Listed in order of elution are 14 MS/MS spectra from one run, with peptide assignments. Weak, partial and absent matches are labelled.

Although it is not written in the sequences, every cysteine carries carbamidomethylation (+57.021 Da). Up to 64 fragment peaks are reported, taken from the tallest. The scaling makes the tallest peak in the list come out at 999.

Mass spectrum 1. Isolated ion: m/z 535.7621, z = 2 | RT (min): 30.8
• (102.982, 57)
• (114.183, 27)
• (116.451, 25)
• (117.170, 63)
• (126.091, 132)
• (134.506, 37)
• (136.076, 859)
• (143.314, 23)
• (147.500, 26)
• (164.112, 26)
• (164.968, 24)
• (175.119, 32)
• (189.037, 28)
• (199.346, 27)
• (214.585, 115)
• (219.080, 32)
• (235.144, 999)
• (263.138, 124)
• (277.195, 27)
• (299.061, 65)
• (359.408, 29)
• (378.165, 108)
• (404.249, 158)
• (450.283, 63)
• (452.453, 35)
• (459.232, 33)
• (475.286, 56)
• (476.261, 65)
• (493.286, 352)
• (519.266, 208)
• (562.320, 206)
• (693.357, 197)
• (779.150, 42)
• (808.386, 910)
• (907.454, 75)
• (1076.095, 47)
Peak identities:
404.249 → y3
475.286 → y4
562.320 → y5
693.357 → y6
808.386 → y7
907.454 → y8
263.138 → b2
378.165 → b3
235.144 → a2
219.080 → internal MS
126.091 → imm(K(ac)-17)
136.076 → imm(Y)
Sequence: YVDMSAK(+42.01)SK (prob. 70%); else YVDMSAKSK(+42.01) (prob. 30%)
From protein: ATP synthase peripheral stalk subunit OSCP, mitochondrial (Atp5po, Q9DB20)
Location: 193-201
Organism: Mus musculus

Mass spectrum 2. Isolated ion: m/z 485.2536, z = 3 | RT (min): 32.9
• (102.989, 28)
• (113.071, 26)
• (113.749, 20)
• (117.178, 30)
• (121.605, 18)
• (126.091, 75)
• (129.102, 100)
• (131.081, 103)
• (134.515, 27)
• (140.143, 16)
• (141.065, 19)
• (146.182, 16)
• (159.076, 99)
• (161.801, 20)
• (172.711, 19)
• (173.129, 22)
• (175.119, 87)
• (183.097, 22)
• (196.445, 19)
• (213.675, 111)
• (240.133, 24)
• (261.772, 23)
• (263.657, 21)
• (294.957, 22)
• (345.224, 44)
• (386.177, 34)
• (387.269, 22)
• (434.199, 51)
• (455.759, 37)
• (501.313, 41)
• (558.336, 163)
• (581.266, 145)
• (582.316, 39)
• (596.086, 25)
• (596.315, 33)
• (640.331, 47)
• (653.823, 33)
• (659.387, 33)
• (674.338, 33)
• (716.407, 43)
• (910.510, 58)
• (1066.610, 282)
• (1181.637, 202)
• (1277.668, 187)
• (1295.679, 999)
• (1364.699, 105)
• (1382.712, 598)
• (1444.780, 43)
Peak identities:
175.119 → y1
345.224 → y2
501.313 → y4
558.336 → y5
659.387 → y6
716.407 → y7
910.510 → y9
455.759 → y9^2+
1066.610 → y10
1181.637 → y11
1295.679 → y12
1382.712 → y13
159.076 → b2
582.316 → y11-18^2+
1277.668 → y12-18
1364.699 → y13-18
141.065 → b2-18
131.081 → a2
386.177 → internal NDR
126.091 → imm(K(ac)-17)
Sequence: ASNDRPPGTGGVK(+42.01)R (prob. 99%)
Elemental formula: C59H100N22O21
Explained intensity: 76%
From protein: Adenylosuccinate synthetase isozyme 1 (Adss1, P28650)
Location: 6-19
Organism: Mus musculus
Stretches of unproven order: G11-V12

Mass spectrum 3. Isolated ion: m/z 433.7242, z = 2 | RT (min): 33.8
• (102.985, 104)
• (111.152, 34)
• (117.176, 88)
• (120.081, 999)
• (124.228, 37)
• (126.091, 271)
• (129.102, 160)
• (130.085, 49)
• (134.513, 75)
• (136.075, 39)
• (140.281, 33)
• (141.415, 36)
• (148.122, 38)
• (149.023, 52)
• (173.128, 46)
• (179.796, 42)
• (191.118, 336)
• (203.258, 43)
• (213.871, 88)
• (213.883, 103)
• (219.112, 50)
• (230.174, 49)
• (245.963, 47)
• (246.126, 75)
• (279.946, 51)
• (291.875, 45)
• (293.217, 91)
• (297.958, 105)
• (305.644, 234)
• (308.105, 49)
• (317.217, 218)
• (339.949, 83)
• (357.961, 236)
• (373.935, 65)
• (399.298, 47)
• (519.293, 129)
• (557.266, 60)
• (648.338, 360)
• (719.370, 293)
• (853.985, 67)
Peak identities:
317.217 → y2
519.293 → y4
648.338 → y5
719.370 → y6
219.112 → b2
129.102 → y1-18
130.085 → y1-17
191.118 → a2
120.081 → imm(F)
126.091 → imm(K(ac)-17)
Sequence: FAEAMK(+42.01)K (prob. 98%)
Elemental formula: C39H63N9O11S
Explained intensity: 57%
From protein: Succinate-semialdehyde dehydrogenase, mitochondrial (Aldh5a1, Q8BWF0)
Location: 348-354
Organism: Mus musculus
Stretches of unproven order: A4-M5, K6-K7

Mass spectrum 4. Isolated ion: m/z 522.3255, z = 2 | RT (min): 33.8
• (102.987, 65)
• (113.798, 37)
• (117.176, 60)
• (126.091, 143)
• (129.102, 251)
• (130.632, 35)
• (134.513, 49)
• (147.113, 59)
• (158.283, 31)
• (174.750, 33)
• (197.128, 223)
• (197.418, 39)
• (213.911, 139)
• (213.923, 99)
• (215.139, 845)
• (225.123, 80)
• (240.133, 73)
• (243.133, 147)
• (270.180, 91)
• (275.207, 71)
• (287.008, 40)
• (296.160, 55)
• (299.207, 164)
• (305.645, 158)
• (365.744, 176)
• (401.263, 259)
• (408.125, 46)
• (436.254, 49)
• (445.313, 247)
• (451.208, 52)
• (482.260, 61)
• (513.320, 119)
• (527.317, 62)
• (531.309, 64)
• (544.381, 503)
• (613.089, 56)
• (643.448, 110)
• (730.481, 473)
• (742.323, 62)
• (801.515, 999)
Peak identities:
147.113 → y1
275.207 → y2
445.313 → y3
544.381 → y4
643.448 → y5
730.481 → y6
365.744 → y6^2+
801.515 → y7
401.263 → y7^2+
243.133 → b2
129.102 → y1-18
225.123 → b2-18
296.160 → b3-18
482.260 → b5-18
215.139 → a2
513.320 → precursor-18^2+
270.180 → internal VK(+42.01)
299.207 → internal K(+42.01)K
126.091 → imm(K(ac)-17)
Sequence: EIASVVK(+42.01)KK (prob. 90%); else EIASVVKK(+42.01)K (prob. 10%)
Elemental formula: C47H86N12O14
Explained intensity: 77%
From protein: Aspartate aminotransferase, mitochondrial (Got2, P05202)
Location: 228-236
Organism: Mus musculus
Stretches of unproven order: E1-I2

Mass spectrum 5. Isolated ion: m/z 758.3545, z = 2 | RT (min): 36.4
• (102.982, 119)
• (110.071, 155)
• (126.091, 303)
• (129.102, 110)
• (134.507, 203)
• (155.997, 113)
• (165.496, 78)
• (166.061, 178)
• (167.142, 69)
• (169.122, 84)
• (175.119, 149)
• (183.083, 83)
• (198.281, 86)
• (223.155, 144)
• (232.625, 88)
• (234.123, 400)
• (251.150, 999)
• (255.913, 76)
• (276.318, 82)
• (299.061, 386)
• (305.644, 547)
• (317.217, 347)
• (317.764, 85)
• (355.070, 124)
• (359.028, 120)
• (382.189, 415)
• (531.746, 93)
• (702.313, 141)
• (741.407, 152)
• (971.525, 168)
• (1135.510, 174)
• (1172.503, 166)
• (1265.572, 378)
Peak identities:
317.217 → y2
1265.572 → y11
251.150 → b2
382.189 → b3
129.102 → y1-18
223.155 → a2
110.071 → imm(H)
126.091 → imm(K(ac)-17)
Sequence: IHMGNCAENTAK(+42.01)K (prob. 80%); else IHMGNCAENTAKK(+42.01) (prob. 10%)
From protein: Acetyl-CoA acetyltransferase, mitochondrial (Acat1, Q8QZT1)
Location: 188-200
Organism: Mus musculus

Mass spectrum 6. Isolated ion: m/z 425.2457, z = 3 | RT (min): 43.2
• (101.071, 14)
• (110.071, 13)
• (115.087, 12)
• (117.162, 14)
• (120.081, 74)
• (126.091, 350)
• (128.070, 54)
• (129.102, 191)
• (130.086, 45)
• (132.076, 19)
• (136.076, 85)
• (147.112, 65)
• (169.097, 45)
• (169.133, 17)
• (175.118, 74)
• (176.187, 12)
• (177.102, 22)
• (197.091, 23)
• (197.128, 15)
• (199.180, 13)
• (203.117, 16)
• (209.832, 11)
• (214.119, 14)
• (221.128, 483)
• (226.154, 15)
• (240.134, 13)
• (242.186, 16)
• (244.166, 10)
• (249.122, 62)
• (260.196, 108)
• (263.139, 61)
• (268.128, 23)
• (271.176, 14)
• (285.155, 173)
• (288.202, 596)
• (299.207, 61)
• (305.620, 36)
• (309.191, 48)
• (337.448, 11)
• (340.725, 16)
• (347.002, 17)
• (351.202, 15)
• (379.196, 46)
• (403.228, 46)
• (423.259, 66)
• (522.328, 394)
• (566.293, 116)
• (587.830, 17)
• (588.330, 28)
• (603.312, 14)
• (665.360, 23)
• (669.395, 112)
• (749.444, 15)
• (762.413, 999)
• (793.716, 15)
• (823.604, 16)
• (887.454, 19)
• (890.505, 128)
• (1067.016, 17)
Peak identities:
175.118 → y1
288.202 → y2
403.228 → y3
566.293 → y4
665.360 → y5
762.413 → y6
890.505 → y7
587.830 → y9^2+
214.119 → b2
271.176 → y2-17
197.091 → b2-17
169.133 → internal PV-28
197.128 → internal PV
226.154 → internal KP
263.139 → internal VY
285.155 → internal NK(+42.01)
299.207 → internal K(+42.01)K
126.091 → imm(K(ac)-17)
136.076 → imm(Y)
Sequence: VNK(+42.01)KPVYDLR (prob. 95%)
Elemental formula: C58H96N16O16
Explained intensity: 56%
From protein: Titin (Ttn, A2ASS6)
Location: 27821-27830
Organism: Mus musculus
Stretches of unproven order: none

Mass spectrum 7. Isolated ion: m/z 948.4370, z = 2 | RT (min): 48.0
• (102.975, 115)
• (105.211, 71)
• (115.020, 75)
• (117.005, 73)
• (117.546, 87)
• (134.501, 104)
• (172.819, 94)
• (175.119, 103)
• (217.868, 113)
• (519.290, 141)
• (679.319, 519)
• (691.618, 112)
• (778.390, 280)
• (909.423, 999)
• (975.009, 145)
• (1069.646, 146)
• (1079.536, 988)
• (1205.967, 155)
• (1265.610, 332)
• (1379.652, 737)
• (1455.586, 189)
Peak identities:
175.119 → y1
519.290 → y5
679.319 → y6
778.390 → y7
909.423 → y8
1079.536 → y9
1265.610 → y10
1379.652 → y11
Sequence: EASQTNWK(+42.01)MVCSSVAR (prob. 99%)
Elemental formula: C78H126N24O27S2
Explained intensity: 73%
From protein: Titin (Ttn, A2ASS6)
Location: 29487-29502
Organism: Mus musculus
Stretches of unproven order: E1-T5, S12-A15

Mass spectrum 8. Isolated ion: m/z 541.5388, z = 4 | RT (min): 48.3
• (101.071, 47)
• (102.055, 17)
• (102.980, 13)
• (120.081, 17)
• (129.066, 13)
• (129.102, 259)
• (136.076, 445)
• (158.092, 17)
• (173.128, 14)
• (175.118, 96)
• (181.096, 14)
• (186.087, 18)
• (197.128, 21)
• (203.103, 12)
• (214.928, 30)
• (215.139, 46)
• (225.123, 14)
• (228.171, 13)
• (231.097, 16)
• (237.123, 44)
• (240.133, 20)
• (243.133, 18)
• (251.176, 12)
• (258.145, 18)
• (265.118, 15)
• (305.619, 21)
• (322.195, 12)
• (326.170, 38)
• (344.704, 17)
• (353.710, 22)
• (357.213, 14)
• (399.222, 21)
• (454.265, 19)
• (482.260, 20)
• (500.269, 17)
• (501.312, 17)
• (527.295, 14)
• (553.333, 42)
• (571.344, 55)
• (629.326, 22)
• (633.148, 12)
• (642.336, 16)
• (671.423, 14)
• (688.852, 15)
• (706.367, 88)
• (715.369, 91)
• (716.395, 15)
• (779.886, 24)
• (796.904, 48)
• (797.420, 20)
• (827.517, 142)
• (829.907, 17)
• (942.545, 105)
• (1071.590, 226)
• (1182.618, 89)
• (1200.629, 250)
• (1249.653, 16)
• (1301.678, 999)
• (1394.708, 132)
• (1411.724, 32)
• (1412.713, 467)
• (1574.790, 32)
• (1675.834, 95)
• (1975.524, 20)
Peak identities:
175.118 → y1
501.312 → y4
671.423 → y5
827.517 → y6
942.545 → y7
1071.590 → y8
1200.629 → y9
1301.678 → y10
715.369 → y11^2+
796.904 → y12^2+
228.171 → b2
357.213 → b3
571.344 → b5
482.260 → b8^2+
158.092 → y1-17
527.295 → y8-18^2+
1182.618 → y9-18
642.336 → y10-18^2+
1411.724 → y11-18
1412.713 → y11-17
706.367 → y11-18^2+
1574.790 → y12-18
1675.834 → y13-18
553.333 → b5-18
716.395 → b6-18
197.128 → internal LT-18
203.103 → internal TE-28
215.139 → internal LT
225.123 → internal EL-18
231.097 → internal TE
237.123 → internal TY-28
240.133 → internal KE-18
243.133 → internal EL
258.145 → internal KE
265.118 → internal TY
101.071 → imm(Q)
102.055 → imm(E)
136.076 → imm(Y)
Sequence: VKELTYQTEEDRK(+42.01)NVLR (prob. 99%)
Elemental formula: C93H155N27O32
Explained intensity: 82%
Stretches of unproven order: V1-K2, L4-T5, N14-L16

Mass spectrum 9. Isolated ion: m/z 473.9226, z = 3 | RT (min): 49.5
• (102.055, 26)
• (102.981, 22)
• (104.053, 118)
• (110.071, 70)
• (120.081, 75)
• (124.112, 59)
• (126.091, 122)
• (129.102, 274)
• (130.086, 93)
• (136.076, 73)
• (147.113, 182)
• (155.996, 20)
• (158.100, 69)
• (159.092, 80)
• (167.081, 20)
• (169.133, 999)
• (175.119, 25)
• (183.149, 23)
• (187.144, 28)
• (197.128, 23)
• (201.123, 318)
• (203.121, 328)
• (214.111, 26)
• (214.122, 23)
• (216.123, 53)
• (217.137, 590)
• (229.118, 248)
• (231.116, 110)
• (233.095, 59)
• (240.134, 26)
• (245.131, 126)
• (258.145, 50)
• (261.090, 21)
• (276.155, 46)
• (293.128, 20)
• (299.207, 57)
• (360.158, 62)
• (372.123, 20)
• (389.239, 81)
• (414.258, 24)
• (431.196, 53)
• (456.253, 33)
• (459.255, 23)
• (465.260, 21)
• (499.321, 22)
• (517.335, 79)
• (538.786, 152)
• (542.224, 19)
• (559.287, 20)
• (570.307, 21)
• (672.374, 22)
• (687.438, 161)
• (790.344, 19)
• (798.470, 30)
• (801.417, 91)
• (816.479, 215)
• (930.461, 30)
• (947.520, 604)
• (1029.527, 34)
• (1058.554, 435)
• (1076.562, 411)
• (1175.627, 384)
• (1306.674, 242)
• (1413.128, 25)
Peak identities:
147.113 → y1
276.155 → y2
389.239 → y3
517.335 → y4
687.438 → y5
816.479 → y6
947.520 → y7
1076.562 → y8
538.786 → y8^2+
1175.627 → y9
1306.674 → y10
245.131 → b2
129.102 → y1-18
130.086 → y1-17
258.145 → y2-18
499.321 → y4-18
798.470 → y6-18
465.260 → y7-18^2+
1058.554 → y8-18
217.137 → a2
201.123 → internal VE-28
203.121 → internal MV-28
229.118 → internal VE
231.116 → internal MV
233.095 → internal EM-28
261.090 → internal EM
299.207 → internal K(+42.01)K
360.158 → internal MVE
431.196 → internal MEK(+42.01)
559.287 → internal MEK(+42.01)K
102.055 → imm(E)
104.053 → imm(M)
126.091 → imm(K(ac)-17)
Sequence: LMVEMEK(+42.01)KLEK (prob. 99%)
Elemental formula: C62H110N14O19S2
Explained intensity: 73%
From protein: Creatine kinase M-type (Ckm, P07310)
Location: 359-369
Organism: Mus musculus
Stretches of unproven order: none

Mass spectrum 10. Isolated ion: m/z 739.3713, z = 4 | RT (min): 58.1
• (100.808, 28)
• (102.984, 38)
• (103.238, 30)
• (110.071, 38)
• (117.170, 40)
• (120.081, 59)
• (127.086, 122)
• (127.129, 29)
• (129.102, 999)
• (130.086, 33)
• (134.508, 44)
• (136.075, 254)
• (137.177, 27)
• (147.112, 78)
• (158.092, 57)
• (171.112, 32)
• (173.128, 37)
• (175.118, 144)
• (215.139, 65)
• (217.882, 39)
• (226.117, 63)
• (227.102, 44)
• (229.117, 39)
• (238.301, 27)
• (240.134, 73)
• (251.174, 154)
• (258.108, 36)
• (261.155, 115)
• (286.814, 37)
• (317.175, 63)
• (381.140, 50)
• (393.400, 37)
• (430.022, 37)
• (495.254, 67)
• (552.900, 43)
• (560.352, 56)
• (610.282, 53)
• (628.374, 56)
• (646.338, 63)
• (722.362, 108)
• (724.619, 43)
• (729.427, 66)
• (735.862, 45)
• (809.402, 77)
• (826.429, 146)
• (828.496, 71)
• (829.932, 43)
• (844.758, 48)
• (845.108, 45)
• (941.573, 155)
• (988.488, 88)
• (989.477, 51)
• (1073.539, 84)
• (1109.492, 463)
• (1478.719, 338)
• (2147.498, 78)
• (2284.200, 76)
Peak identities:
147.112 → y1
261.155 → y2
495.254 → y4
610.282 → y5
1109.492 → y9
988.488 → y16^2+
1073.539 → y17^2+
646.338 → b6
809.402 → b7
129.102 → y1-18
130.086 → y1-17
240.134 → b2-18
110.071 → imm(H)
120.081 → imm(F)
136.075 → imm(Y)
Sequence: KETSSLYK(+42.01)LQFHNVKPECLDAYNK (prob. 85%)
Elemental formula: C132H204N34O41S
Explained intensity: 48%
From protein: Protein NipSnap homolog 2 (Nipsnap2, O55126)
Location: 63-86
Organism: Mus musculus
Stretches of unproven order: K1-L6, L9-K15, P16-L19, A21-Y22

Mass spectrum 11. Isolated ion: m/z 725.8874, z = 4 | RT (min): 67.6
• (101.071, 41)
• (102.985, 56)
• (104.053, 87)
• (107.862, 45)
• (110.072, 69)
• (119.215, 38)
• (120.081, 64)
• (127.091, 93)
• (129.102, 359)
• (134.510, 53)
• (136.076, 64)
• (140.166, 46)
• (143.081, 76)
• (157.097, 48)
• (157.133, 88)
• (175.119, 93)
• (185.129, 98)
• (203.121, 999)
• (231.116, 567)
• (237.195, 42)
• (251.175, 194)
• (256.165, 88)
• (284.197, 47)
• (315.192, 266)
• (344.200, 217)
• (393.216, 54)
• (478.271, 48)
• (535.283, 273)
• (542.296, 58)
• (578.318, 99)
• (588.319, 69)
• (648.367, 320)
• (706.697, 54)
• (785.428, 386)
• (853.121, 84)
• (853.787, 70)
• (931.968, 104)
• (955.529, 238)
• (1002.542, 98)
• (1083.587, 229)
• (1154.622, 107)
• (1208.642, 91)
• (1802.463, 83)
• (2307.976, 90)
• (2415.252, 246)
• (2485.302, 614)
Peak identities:
175.119 → y1
535.283 → y5
648.367 → y6
785.428 → y7
393.216 → y7^2+
955.529 → y8
478.271 → y8^2+
1083.587 → y9
542.296 → y9^2+
1154.622 → y10
2415.252 → y22
853.121 → y24^3+
231.116 → b2
344.200 → b3
203.121 → a2
129.102 → internal GV-28
143.081 → internal AA
157.097 → internal GV
157.133 → internal LA-28
185.129 → internal LA
256.165 → internal LAA
284.197 → internal VLA
101.071 → imm(Q)
104.053 → imm(M)
110.072 → imm(H)
Sequence: MVLAAAGGVEHQQLLDLAQK(+42.01)HLSSVSR (prob. 90%)
Elemental formula: C125H210N38O39S
Explained intensity: 68%
From protein: Cytochrome b-c1 complex subunit 1, mitochondrial (Uqcrc1, Q9CZ13)
Location: 229-255
Organism: Mus musculus
Stretches of unproven order: M1-V2, A6-L17, S23-S26

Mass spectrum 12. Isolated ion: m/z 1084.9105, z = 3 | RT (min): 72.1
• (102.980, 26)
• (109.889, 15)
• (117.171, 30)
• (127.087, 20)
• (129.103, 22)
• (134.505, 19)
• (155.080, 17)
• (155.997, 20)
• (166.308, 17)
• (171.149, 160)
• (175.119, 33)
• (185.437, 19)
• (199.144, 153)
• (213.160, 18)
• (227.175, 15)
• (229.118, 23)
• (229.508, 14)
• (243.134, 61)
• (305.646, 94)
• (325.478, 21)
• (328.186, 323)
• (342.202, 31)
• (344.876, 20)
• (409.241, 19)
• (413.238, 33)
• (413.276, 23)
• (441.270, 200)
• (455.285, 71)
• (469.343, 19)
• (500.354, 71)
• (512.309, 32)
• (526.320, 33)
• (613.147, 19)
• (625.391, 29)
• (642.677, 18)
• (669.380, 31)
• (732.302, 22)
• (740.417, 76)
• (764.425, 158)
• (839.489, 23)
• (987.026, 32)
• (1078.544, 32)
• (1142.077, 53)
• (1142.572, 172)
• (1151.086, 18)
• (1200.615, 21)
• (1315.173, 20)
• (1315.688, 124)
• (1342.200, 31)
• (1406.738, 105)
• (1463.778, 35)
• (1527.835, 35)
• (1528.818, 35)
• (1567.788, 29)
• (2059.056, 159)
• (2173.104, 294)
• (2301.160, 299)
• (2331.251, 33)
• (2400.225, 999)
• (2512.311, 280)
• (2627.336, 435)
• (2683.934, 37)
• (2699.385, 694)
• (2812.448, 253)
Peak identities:
175.119 → y1
500.354 → y4
1527.835 → y12
764.425 → y12^2+
2059.056 → y17
2173.104 → y18
2301.160 → y19
1151.086 → y19^2+
2400.225 → y20
1200.615 → y20^2+
2699.385 → y23
2812.448 → y24
1406.738 → y24^2+
199.144 → b2
328.186 → b3
441.270 → b4
625.391 → b6
740.417 → b7
1078.544 → y18-17^2+
1142.077 → y19-18^2+
1142.572 → y19-17^2+
171.149 → a2
413.276 → a4
213.160 → internal IV
227.175 → internal LL
229.118 → internal VE
243.134 → internal EL
342.202 → internal VEL
413.238 → internal IEK(+42.01)
455.285 → internal VELL
Sequence: VVELLADIVQNSSLEDSQIEK(+42.01)ERDVILR (prob. 90%)
Elemental formula: C140H238N38O50
Explained intensity: 74%
From protein: Cytochrome b-c1 complex subunit 1, mitochondrial (Uqcrc1, Q9CZ13)
Location: 143-170
Organism: Mus musculus
Stretches of unproven order: S12-D16, S17-D24, V25-L27

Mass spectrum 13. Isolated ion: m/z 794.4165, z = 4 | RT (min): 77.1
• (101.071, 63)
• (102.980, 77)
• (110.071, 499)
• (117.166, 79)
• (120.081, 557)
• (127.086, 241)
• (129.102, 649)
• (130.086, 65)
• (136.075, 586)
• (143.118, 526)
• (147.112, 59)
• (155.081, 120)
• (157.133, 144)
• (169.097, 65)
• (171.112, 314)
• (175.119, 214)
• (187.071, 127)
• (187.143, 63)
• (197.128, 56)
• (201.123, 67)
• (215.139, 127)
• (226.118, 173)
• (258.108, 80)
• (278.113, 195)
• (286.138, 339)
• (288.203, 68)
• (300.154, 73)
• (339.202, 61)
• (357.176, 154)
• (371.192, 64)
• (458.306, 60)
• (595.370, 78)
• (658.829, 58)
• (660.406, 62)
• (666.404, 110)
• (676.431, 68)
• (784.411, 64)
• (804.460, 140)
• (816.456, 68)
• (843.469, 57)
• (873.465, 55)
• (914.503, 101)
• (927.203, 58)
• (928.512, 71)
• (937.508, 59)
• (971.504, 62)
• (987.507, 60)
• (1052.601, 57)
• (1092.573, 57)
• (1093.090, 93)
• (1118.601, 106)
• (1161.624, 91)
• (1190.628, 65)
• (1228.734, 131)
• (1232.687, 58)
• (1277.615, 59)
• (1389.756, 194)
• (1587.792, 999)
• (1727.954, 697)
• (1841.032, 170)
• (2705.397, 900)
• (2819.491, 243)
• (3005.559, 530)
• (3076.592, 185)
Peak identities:
175.119 → y1
288.203 → y2
458.306 → y3
595.370 → y4
666.404 → y5
1118.601 → y9
1389.756 → y12
1727.954 → y16
1841.032 → y17
2705.397 → y26
171.112 → b2
286.138 → b3
357.176 → b4
143.118 → a2
226.118 → internal PGA
258.108 → internal ADA
300.154 → internal DAL
339.202 → internal LPGA
371.192 → internal ADAL
110.071 → imm(H)
Sequence: VADALANAAGHLDDLPGALSALSDLHAHK(+42.01)LR (prob. 90%)
Elemental formula: C138H224N42O44
Explained intensity: 41%
Stretches of unproven order: V1-A2, A6-D14, P16-L19, S20-L22, S23-H26

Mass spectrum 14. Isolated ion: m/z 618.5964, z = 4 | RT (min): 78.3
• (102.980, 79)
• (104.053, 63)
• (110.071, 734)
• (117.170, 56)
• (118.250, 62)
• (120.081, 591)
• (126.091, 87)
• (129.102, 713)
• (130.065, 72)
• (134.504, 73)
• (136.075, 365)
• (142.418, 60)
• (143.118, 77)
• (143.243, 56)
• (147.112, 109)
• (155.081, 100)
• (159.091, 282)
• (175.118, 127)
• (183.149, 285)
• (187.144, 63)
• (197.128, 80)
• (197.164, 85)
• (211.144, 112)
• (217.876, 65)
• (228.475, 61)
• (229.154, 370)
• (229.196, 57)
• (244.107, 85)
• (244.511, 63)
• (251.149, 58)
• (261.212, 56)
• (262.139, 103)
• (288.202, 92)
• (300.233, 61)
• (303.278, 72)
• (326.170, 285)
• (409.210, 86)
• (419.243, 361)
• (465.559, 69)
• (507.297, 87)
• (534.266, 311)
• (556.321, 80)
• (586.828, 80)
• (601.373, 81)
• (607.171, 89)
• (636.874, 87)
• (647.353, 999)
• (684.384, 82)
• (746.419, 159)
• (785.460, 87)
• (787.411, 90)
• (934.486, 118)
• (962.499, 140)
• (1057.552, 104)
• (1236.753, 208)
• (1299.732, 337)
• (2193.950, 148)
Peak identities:
175.118 → y1
288.202 → y2
419.243 → y3
534.266 → y4
647.353 → y5
746.419 → y6
962.499 → y8
586.828 → y10^2+
1299.732 → b12
684.384 → y12-17^2+
326.170 → internal PLD
104.053 → imm(M)
Sequence: KLSAIMEKGELVPLDTVLDMLR (prob. 90%)
Elemental formula: C109H191N27O33S2
Explained intensity: 32%
From protein: Adenylate kinase isoenzyme 1 (Ak1, Q9R0Y5)
Location: 56-77
Organism: Mus musculus
Stretches of unproven order: K1-V12, P13-L14, D15-T16

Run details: Sample: Mus musculus. The study asks how reduced PABPN1 levels cause muscle wasting by comparing proteome and acetylome of mouse muscles expressing shRNA against PABPN1 with control muscles. Acetylated peptides were enriched with anti-acetyl-lysine beads and analysed alongside total proteomes. Experimental condition: genotype: PABPN1 knockdown (shRNA); extract: acetyl-lysine peptide enrichment. enzyme=trypsin. Data acquired on Q Exactive.